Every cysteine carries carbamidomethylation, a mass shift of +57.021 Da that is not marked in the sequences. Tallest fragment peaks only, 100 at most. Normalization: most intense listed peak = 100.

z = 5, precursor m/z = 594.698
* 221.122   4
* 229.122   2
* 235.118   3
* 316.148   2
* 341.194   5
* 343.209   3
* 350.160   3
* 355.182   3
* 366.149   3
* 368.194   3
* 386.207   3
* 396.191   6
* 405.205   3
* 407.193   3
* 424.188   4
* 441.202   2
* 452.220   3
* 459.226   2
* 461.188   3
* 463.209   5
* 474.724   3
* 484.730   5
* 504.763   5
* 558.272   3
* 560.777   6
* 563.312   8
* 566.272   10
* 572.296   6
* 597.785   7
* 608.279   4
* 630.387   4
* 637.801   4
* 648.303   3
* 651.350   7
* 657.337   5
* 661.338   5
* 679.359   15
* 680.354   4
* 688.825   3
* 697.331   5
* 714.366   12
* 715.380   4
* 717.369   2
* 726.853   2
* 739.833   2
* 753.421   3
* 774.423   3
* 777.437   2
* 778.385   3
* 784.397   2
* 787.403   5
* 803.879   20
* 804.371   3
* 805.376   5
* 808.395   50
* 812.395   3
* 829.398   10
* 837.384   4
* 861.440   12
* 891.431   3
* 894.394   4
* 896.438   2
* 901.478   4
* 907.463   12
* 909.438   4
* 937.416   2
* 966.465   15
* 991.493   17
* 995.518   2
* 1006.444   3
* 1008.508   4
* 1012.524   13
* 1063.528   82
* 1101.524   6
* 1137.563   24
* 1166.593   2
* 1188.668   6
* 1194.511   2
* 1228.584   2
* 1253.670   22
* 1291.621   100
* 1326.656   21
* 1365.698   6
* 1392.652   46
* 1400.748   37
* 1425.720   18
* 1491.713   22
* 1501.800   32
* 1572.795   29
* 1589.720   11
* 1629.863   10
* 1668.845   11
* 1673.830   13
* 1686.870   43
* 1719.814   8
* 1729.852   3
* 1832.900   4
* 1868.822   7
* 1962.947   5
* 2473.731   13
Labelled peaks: y5 = 657.337; y6 +G = 714.366; y7 +N[+0.9840] = 829.398; y8 +H = 966.465; y9 +P = 1063.528; y9+++ = 355.182; y10++ +M = 597.785; y11 +P = 1291.621; y12 +T = 1392.652; y13 +V = 1491.713; y14++ +D = 803.879; y15 +I = 1719.814; y16 +I = 1832.900; b4 = 452.220; b6 +GG = 566.272; b7 +I = 679.359; b8 +E = 808.395; b9 +V = 907.463; b10 +T = 1008.508; b10++ = 504.763; b11 +E = 1137.563; b25+++ = 909.438; y11-NH3++ = 637.801; y14-NH3 = 1589.720; b7-H2O = 661.338; b8-NH3++ = 396.191; b10-NH3 = 991.493; b11-NH3++ = 560.777; b23-NH3++ = 1228.584; PH internal = 235.118; DVT internal = 316.148; PMPH internal = 463.209
Peptide: SIHNGGIEVTEIIDVTPMPHN[+0.9840]GCRPPK [confident, 99%]
Mods: deamidation on N21
Formula: C127H205N37O41S2
Calculated monoisotopic mass: 2968.4535 Da
Intensity explained: 53%
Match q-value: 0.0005
Source protein: Small ribosomal subunit protein uS11 (rpsK, A5FN17)
Protein positions: 97-123
Neutral mass: 2968.454 Da

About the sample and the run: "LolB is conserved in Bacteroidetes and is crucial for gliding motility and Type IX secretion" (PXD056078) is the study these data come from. Species sampled: Flavobacterium johnsoniae. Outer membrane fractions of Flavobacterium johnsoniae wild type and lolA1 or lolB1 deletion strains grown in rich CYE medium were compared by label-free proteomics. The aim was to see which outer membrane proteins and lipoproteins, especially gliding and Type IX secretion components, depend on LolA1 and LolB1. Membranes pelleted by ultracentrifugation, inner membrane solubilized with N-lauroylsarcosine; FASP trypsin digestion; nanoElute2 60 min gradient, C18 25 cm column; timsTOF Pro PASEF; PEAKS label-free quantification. The digestion used trypsin. Instrument of acquisition: timsTOF Pro.